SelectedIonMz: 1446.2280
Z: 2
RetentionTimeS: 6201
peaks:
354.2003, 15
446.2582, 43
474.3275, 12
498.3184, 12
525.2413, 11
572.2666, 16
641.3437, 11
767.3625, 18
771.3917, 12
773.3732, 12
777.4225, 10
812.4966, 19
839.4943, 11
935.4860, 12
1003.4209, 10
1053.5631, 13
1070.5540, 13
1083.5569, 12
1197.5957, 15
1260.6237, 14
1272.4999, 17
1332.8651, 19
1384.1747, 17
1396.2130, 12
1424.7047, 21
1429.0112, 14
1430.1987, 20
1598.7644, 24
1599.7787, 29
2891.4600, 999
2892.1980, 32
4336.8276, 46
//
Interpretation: EIGLLDVVEDNPESTINYLMSIALDK (confidence 90%)
Elemental formula: C127H207N29O45S
Calculated mass: 2890.4522 Da
Error: -3.7 ppm
Share of listed intensity explained: 72%
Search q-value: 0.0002
Neutral mass: 2890.441 Da
Residues the ladder does not order: E1-D6, E9-D10, P12-N17, Y18-L19, M20-I22, A23-K26
Explained peaks: {"y4": 446.2582, "b6": 641.3437, "y7": 777.4225, "b8": 839.4943, "y9": 1053.5631, "b10": 1083.5569, "b11": 1197.5957, "parent": 2891.4600}

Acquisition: Enzymatic digestion was performed using trypsin. Instrument = timsTOF Pro.